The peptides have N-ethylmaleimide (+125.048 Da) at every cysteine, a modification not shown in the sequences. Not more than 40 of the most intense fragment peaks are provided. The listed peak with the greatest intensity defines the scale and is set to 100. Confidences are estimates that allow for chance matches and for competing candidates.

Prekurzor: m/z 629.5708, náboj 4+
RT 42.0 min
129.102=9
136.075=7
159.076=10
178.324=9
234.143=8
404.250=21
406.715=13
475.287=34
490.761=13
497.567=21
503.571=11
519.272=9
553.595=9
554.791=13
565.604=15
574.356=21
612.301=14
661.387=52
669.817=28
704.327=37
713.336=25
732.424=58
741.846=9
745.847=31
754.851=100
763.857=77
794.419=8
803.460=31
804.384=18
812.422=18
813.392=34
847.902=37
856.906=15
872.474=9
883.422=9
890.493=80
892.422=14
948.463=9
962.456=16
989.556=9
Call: KRPAEETPAGADDSTVSAASVAGLSK, 0.99
Calculated monoisotopic mass: 2514.2562 Da | Error: -0.8 ppm | Share of listed intensity explained: 87% | Source protein: FK506-binding protein (FGENESH: predicted gene_3.656, A0A0K3C9D8) | Species: Rhodotorula toruloides | Neutral mass: 2514.254 Da | Stretches of unproven order: K1-T7, P8-A9, G23-L24, S25-K26
Identified fragments: 234.143: y2, 404.250: y4, 475.287: y5, 574.356: y6, 661.387: y7, 732.424: y8, 803.460: y9, 890.493: y10, 989.556: y11, 812.422: b7, 406.715: b7++, 490.761: b9++, 519.272: b10++, 554.791: b11++, 612.301: b12++, 669.817: b13++, 713.336: b14++, 763.857: b15++, 813.392: b16++, 856.906: b17++, 892.422: b18++, 129.102: y1-H2O, 872.474: y10-H2O, 794.419: b7-H2O, 704.327: b14-H2O++, 754.851: b15-H2O++, 804.384: b16-H2O++, 847.902: b17-H2O++, 883.422: b18-H2O++, 962.456: b20-H2O++, 159.076: int SA

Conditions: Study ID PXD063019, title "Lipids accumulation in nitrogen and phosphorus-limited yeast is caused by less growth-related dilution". The study's record names Yarrowia lipolytica and Rhodotorula toruloides. Conditions of this sample: strain: IFO0880; material: cells; method: label-free data-dependent acquisition, Orbitrap Fusion Lumos. Enzymatic digestion was performed using trypsin. Fragmentation: HCD.